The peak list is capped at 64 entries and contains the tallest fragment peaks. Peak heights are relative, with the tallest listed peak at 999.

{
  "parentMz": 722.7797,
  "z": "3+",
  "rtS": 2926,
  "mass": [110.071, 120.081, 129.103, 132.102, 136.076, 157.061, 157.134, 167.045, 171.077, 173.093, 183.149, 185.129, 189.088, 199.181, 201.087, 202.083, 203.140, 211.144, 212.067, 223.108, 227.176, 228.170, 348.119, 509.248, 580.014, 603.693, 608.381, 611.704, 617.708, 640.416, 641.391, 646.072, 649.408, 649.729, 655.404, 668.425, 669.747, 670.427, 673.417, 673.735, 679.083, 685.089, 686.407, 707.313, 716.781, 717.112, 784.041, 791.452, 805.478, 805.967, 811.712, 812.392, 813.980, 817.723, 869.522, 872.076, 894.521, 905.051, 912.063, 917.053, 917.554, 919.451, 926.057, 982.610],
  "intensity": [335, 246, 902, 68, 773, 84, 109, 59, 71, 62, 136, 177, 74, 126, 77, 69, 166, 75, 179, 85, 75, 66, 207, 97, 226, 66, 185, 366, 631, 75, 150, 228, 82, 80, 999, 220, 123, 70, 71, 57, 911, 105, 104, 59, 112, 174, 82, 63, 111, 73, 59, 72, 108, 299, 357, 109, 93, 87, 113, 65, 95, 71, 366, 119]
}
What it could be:
1. GRAAKLAPEFAKRNVKLIAL [0.90]
PTMs: none
Chemical formula: C99H172N30O24
Monoisotopic mass: 2165.3161 Da
Bond coverage: 7 of 19
From protein: Peroxiredoxin-6 (PRDX6, P30041)
Residues: 52-71
Organism: Homo sapiens
Neutral mass: 2165.317 Da
Order taken from the database: G1-A7, P8-E9, F10-V15
Peak assignments:
| m/z | ion |
|---|---|
| 120.081 | F immonium |
| 132.102 | y1 |
| 185.129 | y2-H2O |
| 203.140 | y2 |
| 668.425 | b7 |
| 716.781 | precursor-H2O^3 |
| 717.112 | precursor-NH3^3 |
| 805.478 | b15^2 |
| 869.522 | b16^2 |
| 894.521 | b9 |
| 917.053 | b17-H2O^2 |
| 917.554 | b17-NH3^2 |
| 926.057 | b17^2 |
| 982.610 | b18^2 |

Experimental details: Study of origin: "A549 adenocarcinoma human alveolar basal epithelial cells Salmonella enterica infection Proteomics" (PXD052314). The study's record names Escherichia coli and Homo sapiens. Sample conditions: strain: A549; material: cells. Peptides analyzed as is, no protease digest. Measured on Orbitrap Exploris 480 (HCD).